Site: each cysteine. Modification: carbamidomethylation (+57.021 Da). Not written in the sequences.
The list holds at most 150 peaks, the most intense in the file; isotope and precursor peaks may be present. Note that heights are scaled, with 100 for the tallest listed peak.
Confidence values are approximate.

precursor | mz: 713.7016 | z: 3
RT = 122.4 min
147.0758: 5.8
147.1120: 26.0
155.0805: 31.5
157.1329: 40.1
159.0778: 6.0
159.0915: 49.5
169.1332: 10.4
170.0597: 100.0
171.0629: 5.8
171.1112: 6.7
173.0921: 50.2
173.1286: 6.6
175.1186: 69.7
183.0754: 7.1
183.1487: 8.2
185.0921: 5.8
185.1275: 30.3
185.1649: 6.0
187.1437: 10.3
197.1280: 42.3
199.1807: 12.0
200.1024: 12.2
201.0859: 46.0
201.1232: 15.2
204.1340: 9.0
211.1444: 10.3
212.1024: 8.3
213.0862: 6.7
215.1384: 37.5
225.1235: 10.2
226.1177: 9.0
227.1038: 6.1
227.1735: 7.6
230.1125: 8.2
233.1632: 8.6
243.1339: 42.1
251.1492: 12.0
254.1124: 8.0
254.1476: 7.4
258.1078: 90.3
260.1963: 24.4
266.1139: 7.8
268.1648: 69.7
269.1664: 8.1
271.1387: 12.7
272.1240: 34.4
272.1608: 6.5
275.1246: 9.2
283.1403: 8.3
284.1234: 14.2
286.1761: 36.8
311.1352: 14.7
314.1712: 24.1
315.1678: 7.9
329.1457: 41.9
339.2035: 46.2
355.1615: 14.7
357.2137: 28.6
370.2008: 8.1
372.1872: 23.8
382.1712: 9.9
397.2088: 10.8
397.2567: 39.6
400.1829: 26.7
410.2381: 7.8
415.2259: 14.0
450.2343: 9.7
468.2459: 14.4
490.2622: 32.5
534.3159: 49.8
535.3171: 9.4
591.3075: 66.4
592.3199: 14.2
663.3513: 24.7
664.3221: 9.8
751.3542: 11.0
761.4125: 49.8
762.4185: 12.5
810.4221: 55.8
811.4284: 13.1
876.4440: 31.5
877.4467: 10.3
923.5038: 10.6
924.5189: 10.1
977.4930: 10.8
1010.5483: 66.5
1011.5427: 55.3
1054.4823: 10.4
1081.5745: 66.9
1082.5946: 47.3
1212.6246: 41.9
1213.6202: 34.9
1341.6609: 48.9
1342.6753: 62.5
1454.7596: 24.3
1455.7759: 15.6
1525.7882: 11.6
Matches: {"GAEAALTAIEMASLFEHHLK": "almost certain"}
Modified residues: none | Molecular formula: C95H151N25O29S | Monoisotopic mass: 2138.0830 Da | Error: -0.0 ppm | Explained intensity: 47% | Bonds covered: 16 of 19 | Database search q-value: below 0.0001 | Protein: 6,7-dimethyl-8-ribityllumazine synthase (LOC100818483, I1KRJ0) | Order taken from the database: G1-E3, L6-T7
Peak labels: 258.1078 = b3, 268.1648 = internal ALT-H2O, 1081.5745 = y9, 1010.5483 = y8, 1342.6753 = y11 iso1, 810.4221 = y6, 1011.5427 = y8 iso1, 534.3159 = y4, 1341.6609 = y11, 1212.6246 = y10, 329.1457 = b4, 397.2567 = y3, 286.1761 = internal ALT, 1213.6202 = y10 iso1, 272.1240 = internal AEA, 357.2137 = internal AALT, 400.1829 = b5, 147.1120 = y1, 663.3513 = y5, 260.1963 = y2, 1454.7596 = y12, 314.1712 = internal AIE, 372.1872 = a5, 311.1352 = b4-H2O, 811.4284 = y6 iso1, 1525.7882 = y13, 397.2088 = y6-NH3^2+, 923.5038 = y7, 382.1712 = b5-H2O, 535.3171 = y4 iso1, 230.1125 = a3, 269.1664 = internal ALT-H2O iso1, 254.1124 = internal AEA-H2O, 254.1476 = internal ASL-H2O, 272.1608 = internal ASL

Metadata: The sample was obtained from Glycine max. The sample: material: leaf; setting: growth chamber, vermiculite; time: 28 days after planting. enzyme=trypsin. For these measurements the instrument was Q Exactive HF.